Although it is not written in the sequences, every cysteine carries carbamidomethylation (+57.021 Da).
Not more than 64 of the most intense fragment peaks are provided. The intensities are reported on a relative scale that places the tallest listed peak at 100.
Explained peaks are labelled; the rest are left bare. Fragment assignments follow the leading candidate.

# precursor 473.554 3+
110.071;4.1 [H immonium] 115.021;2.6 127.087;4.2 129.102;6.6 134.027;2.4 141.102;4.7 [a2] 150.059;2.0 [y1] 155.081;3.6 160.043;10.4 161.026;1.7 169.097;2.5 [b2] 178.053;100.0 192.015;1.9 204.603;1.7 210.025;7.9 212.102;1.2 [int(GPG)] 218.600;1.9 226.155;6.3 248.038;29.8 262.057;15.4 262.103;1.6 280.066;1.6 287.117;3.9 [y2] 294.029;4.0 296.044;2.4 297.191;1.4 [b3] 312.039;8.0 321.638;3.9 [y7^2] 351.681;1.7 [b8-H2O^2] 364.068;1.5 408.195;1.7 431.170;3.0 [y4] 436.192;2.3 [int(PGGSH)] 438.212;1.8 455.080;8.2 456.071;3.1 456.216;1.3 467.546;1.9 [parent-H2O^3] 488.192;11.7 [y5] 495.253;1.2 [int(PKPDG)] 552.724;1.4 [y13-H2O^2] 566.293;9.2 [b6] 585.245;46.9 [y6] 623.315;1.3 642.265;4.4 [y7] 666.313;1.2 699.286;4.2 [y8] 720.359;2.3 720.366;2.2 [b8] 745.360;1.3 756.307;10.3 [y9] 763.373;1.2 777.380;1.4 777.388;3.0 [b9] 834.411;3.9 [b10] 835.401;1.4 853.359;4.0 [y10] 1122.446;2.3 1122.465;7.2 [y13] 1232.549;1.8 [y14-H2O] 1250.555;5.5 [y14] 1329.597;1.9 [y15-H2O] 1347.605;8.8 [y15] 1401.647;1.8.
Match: APKPDGPGGGPGGSHM
Est. probability: 0.99
Elemental formula: C59H91N19O20S; Explained intensity: 39%; Protein match: RNA-binding protein FUS (FUS, P35637); Protein's organism: Homo sapiens; Specificity: one end was not made by the enzyme

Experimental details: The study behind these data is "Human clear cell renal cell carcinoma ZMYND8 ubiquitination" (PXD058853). Organism: Homo sapiens. Digest: trypsin. The instrument in this experiment was LTQ Orbitrap Elite. The software merged each recognised isotope cluster into one peak at charge 1.